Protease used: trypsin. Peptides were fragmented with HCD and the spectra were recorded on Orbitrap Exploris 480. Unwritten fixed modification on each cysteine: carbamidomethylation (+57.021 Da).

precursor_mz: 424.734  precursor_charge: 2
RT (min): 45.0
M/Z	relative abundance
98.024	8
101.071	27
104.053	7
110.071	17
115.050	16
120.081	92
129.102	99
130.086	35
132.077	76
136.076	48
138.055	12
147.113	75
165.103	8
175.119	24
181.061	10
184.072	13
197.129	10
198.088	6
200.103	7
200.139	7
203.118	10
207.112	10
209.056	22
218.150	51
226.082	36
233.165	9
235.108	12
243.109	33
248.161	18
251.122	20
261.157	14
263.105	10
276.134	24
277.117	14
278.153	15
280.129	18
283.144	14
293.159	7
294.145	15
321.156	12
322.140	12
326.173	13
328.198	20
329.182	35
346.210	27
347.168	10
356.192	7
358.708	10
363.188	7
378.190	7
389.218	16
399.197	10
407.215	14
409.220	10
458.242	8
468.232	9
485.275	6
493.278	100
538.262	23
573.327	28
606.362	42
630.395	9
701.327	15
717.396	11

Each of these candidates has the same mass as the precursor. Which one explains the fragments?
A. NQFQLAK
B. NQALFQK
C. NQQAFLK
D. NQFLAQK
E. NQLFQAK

Choice E, NQLFQAK. Matched b and y ions stand at 4 for A, 3 for B, 3 for C, 4 for D and 7 for E.

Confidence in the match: 99%
Fragment ions: {"101.071": "Imm-Q", "120.081": "Imm-F", "129.102": "y1-H2O", "130.086": "y1-NH3", "147.113": "y1", "200.103": "QA internal", "200.139": "y2-H2O", "218.150": "y2", "226.082": "b2-NH3", "243.109": "b2", "276.134": "FQ internal", "328.198": "a3", "329.182": "y3-NH3", "346.210": "y3", "356.192": "b3", "389.218": "QLF internal", "493.278": "y4", "606.362": "y5", "717.396": "y6-NH3"}